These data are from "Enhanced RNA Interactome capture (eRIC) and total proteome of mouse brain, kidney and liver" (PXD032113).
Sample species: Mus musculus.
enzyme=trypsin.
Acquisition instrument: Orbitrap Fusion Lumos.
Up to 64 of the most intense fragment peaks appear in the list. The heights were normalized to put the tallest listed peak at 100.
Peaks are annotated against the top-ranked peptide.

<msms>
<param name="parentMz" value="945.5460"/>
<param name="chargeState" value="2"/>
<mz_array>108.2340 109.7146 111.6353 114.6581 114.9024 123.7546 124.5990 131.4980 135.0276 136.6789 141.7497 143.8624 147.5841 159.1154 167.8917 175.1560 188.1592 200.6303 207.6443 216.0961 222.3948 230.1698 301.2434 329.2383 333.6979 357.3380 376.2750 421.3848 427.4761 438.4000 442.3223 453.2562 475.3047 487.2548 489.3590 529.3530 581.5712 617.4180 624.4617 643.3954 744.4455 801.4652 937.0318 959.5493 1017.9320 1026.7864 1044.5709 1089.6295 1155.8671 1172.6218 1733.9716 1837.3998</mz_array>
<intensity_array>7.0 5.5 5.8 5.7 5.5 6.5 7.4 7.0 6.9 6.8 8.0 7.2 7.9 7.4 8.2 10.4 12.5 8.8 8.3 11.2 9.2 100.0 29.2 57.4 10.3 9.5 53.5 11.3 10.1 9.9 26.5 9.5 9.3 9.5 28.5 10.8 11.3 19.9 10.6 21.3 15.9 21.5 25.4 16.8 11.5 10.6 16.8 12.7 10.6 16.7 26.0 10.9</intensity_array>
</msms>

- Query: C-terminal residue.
  Lysine (K).

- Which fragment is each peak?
  230.1698,cleaved tag
329.2383,b1
376.2750,y1
301.2434,a1
489.3590,y2
442.3223,b2
937.0318,parent-NH3++
801.4652,b6
643.3954,b4
617.4180,y3
1044.5709,b8
1172.6218,b9
744.4455,b5
1089.6295,y7
216.0961,internal NT
529.3530,b3

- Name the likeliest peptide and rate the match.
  {"(tmt)-VLSNTGWGQTQIK(tmt)": "99%"}

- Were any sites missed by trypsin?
  Count: 0.